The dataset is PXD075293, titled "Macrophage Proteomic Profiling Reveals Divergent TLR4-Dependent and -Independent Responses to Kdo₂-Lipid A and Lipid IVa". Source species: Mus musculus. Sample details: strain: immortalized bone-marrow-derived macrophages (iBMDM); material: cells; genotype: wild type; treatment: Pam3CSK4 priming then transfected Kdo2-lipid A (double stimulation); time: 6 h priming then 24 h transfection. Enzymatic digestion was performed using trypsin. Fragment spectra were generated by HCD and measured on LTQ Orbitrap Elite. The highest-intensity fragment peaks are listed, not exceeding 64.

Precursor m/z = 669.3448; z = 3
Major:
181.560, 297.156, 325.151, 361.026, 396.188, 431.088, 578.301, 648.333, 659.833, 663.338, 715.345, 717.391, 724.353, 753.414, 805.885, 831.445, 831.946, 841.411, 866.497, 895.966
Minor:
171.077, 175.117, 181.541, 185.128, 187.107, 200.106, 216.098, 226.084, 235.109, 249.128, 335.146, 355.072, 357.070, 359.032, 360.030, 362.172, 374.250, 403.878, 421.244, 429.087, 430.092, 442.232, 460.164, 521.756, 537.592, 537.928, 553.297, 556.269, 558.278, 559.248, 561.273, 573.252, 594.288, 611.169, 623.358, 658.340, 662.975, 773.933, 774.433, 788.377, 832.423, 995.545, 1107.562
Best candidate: [+57.0215]-GTEDITSPHGIPLDLLDR (0.30)
Assignments: 175.12 y1, 216.10 b2, 421.24 y7 2+, 460.16 b4, 573.25 b5, 623.36 y11 2+, 663.34 parent-H2O 3+, 717.39 y13 2+, 773.93 y14 2+, 774.43 y14 2+ iso1, 831.45 y15 2+, 831.95 y15 2+ iso1, 895.97 y16 2+